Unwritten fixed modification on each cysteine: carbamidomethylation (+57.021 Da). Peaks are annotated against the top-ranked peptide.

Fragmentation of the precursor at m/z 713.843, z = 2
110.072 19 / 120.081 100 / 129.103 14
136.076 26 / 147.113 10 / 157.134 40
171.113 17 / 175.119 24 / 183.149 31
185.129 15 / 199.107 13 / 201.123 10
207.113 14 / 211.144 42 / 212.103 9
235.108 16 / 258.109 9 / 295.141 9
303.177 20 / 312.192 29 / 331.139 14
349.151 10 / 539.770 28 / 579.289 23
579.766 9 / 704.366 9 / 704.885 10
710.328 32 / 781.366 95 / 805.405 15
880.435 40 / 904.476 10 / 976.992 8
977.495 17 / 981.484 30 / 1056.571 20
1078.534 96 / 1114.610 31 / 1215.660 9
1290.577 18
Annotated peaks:
| m/z | ion |
|---|---|
| 175.119 | y1+ +R |
| 303.177 | y2+ +Q |
| 579.289 | y4+ +FE |
| 710.328 | y5+ +M |
| 781.366 | y6+ +A |
| 880.435 | y7+ +V |
| 981.484 | y8+ +T |
| 1078.534 | y9+ +P |
| 539.770 | y9++ |
| 235.108 | b2+ +FS |
| 349.151 | b3+ +N |
| 331.139 | b3-H2O+ |
| 207.113 | a2+ |
| 171.113 | internal-VA |
| 199.107 | internal-PT |
| 201.123 | internal-TV |
| 212.103 | internal-NP |
| 258.109 | internal-EQ |
| 120.081 | immonium F |
Top candidate: FSNPTVAMFEQR [near certain]
Modifications: none
Chemical formula: C63H95N17O19S
Share of listed intensity explained: 61%
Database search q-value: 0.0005
From protein: O-succinylhomoserine sulfhydrylase (metZ, A0ABX6EG06)
Residues: 64-75
Order not shown by the fragments: F1-S2, F9-E10

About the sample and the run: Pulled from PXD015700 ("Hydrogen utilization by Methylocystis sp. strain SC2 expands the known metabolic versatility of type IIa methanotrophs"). The analysed material came from Methylocystis hydrogenophila. Sample conditions: strain: SC2; material: cells. Digestion protease: trypsin. Recorded on Q Exactive.